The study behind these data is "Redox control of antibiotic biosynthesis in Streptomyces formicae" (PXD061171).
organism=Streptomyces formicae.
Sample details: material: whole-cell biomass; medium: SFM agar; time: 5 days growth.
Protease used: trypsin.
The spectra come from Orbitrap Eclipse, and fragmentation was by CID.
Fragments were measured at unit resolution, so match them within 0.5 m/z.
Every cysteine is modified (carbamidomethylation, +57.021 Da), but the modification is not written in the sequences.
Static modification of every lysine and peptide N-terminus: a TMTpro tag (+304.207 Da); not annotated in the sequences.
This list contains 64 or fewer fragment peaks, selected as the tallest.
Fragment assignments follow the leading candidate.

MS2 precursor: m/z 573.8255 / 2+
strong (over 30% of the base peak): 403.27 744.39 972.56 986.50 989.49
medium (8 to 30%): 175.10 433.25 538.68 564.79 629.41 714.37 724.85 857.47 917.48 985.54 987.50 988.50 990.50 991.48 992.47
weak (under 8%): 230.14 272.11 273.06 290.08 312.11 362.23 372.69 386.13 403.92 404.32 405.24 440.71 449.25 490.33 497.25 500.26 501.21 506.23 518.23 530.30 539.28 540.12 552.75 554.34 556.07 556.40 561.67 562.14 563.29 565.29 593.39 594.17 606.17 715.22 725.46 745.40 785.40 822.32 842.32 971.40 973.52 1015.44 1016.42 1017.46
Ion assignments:
ion	m/z
y1	175.10
y3	403.27
y4	518.23
y6	714.37
y7	785.40
b1	362.23
b2	433.25
b4	629.41
b5	744.39
b6	857.47
b7	972.56
y2-H2O	272.11
y3-NH3	386.13
y4-H2O	500.26
y4-NH3	501.21
a2	405.24
p-H2O^2+	564.79
y6 M+1	715.22
b5 M+1	745.40
b7 M+1	973.52
Call: GAPVDLDR [very strong, 99%]
Modified residues: only the fixed ones; Mass error: -0.1 ppm; Intensity explained: 55%; Cleavages seen: 6 of 7; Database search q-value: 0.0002